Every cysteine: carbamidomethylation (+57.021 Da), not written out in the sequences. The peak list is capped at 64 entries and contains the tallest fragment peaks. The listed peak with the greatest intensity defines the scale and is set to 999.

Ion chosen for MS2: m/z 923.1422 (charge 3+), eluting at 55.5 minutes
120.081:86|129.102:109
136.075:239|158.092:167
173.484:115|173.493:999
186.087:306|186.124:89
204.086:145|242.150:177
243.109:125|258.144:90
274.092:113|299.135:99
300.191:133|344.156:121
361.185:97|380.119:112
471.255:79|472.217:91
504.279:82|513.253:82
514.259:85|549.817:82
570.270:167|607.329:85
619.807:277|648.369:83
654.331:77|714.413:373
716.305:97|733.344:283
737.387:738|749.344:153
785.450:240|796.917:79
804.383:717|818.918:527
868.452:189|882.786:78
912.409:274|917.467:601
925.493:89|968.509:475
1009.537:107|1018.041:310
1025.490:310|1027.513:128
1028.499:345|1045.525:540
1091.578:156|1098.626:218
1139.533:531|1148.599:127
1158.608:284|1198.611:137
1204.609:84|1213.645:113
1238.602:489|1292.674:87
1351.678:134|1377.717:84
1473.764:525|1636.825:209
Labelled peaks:
  737.387 y13 2+
  917.467 p-NH3 3+
  818.918 y14 2+
  1473.764 y13
  968.509 y17 2+
  714.413 y6
  1018.041 y18 2+
  186.087 b2
  785.450 y7
  136.075 imm. Y
  1098.626 y10
  1636.825 y14
  868.452 y15 2+
  158.092 a2
  1091.578 y19 2+
  300.191 internal-VSI
  1148.599 y20 2+
  243.109 b3
  344.156 b4
  1213.645 y11
  1009.537 y18-NH3 2+
  716.305 b7-NH3
  361.185 internal-NFV
  472.217 b5
  120.081 imm. F
  607.329 y11 2+
  549.817 y10 2+
Possible peptides:
1) NAGTQNFVSIVYPYDGQKAPEISIR (99%)
PTMs: none
Elemental formula: C124H191N33O39
Calculated mass: 2766.3977 Da
Mass error: +2.6 ppm
Backbone bonds with an ion: 14 of 24
Measured neutral mass: 2766.405 Da
Residues the ladder does not order: N1-A2, S9-I10, P13-Y14, G16-K18, P20-R25

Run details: The peptides come from proteins digested with trypsin. Which instrument and fragmentation? Orbitrap Fusion and HCD.